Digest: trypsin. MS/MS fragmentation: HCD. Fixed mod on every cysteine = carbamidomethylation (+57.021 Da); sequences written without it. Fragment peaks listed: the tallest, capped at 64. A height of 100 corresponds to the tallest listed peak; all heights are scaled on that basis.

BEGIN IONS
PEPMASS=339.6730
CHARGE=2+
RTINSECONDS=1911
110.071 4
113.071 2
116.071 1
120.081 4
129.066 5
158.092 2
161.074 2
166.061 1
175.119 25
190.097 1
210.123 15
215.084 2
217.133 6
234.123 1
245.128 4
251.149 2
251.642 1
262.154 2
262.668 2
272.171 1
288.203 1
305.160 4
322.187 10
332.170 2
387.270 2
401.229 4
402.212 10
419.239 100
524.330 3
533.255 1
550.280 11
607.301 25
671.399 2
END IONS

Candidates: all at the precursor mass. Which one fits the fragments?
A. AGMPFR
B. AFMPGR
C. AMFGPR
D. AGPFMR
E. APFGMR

Option A. Matched b and y fragment ions: 6 for A, 2 for B, 3 for C, 4 for D and 2 for E.

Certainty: 0.99
Matched peaks: imm. F (120.081), b2 (129.066), y1-NH3 (158.092), y1 (175.119), internal PF-CO (217.133), internal PF (245.128), y2-NH3 (305.160), y2 (322.187), y3-H2O (401.229), y3-NH3 (402.212), y3 (419.239), y4-NH3 (533.255), y4 (550.280), y5 (607.301)